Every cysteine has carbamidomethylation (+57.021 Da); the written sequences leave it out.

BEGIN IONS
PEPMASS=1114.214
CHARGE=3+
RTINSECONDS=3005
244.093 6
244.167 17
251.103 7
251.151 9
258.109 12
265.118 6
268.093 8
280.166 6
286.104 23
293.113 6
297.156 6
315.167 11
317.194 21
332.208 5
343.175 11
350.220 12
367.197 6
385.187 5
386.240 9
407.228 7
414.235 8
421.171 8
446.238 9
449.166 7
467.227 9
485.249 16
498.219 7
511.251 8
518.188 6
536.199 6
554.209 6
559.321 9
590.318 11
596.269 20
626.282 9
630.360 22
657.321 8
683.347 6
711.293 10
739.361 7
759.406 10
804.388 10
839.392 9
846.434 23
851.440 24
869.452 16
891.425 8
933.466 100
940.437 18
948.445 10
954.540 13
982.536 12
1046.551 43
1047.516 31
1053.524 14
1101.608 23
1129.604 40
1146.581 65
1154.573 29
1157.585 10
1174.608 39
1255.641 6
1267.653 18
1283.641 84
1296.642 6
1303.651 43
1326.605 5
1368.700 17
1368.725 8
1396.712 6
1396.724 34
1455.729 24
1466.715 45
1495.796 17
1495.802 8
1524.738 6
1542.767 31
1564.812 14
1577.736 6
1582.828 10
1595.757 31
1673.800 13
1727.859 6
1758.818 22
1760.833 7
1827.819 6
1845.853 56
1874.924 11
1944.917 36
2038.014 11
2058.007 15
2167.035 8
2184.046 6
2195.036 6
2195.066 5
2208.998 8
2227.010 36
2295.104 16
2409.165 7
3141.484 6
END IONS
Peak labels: 317.19: y3 +AAR, 446.24: y4 +E, 559.32: y5 +L, 280.17: y5++, 630.36: y6 +A, 759.41: y7 +E, 846.43: y8 +S, 933.47: y9 +S, 1046.55: y10 +I, 1174.61: y11 +Q, 1303.65: y12 +E, 1466.72: y13 +Y, 1595.76: y14 +E, 1758.82: y15 +Y, 1845.85: y16 +S, 1944.92: y17 +V, 2058.01: y18 +L, 2195.07: y19 +H, 3141.48: y28, 315.17: b3 +KAD, 414.24: b4 +V, 657.32: b6 +NE, 804.39: b7 +F, 891.43: b8 +S, 948.45: b9 +G, 1047.52: b10 +V, 1146.58: b11 +V, 1283.64: b12 +H, 1396.72: b13 +L, 1495.80: b14 +V, 1582.83: b15 +S, 1874.92: b17 +YE, 2038.01: b18 +Y, 2167.04: b19 +E, 2295.10: b20 +Q, 1157.59: y11-NH3, 1577.74: y14-H2O, 297.16: b3-H2O, 511.25: b5-NH3, 1564.81: b15-H2O, 386.24: a4, 1255.64: a12, 1368.73: a13, 244.09: internal-NE, 251.10: internal-SY, 251.15: internal-HL, 258.11: internal-EQ, 265.12: internal-YE-CO, 293.11: internal-YE, 350.22: internal-VHL, 421.17: internal-YEQ
Peptide call: KADVNEFSGVVHLVSYEYEQISSEALEAAR (secure, 99%)
Chemical formula: C147H226N38O51
Matched intensity: 62%
Bond coverage: 25 of 29
Protein: 60S ribosomal protein L10, putative (PF3D7_1414300, Q8ILV2)
Residues: 40-69
Species: Plasmodium falciparum

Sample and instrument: Sample from Plasmodium falciparum 3D7. The sample: strain: 3D7; genotype: PfMed31 HA-tagged; treatment: bait: PfMed31-HA. Proteolysis was carried out with trypsin. Source instrument: Q Exactive.